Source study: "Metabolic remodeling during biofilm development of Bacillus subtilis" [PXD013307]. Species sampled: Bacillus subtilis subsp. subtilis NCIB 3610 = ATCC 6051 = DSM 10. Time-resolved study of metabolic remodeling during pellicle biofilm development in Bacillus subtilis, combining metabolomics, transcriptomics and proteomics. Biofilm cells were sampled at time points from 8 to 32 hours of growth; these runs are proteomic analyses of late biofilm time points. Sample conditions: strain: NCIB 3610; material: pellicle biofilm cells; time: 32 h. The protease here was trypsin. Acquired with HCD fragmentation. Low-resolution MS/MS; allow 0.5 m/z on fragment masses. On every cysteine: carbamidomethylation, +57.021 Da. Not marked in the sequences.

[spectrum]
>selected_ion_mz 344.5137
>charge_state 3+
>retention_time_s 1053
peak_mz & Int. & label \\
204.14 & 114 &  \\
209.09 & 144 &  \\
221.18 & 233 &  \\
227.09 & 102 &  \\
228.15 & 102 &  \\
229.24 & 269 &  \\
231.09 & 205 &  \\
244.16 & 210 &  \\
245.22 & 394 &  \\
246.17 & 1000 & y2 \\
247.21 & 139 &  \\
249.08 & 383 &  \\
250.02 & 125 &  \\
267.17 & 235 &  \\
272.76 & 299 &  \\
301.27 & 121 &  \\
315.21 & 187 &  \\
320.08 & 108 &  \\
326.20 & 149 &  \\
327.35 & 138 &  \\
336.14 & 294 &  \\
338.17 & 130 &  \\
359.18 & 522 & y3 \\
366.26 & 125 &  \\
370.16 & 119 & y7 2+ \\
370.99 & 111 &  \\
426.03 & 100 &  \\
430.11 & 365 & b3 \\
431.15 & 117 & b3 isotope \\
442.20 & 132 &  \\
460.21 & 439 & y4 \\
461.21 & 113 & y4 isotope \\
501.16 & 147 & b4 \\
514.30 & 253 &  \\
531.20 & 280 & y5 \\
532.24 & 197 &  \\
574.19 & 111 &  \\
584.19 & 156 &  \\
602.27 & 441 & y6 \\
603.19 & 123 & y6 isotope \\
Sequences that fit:
1. YEHAATIAR (99%)
Modifications: none; Elemental formula: C45H70N14O14; Precursor error: -0.3 ppm; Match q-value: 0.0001; Species: Bacillus subtilis; Observed mass: 1030.519 Da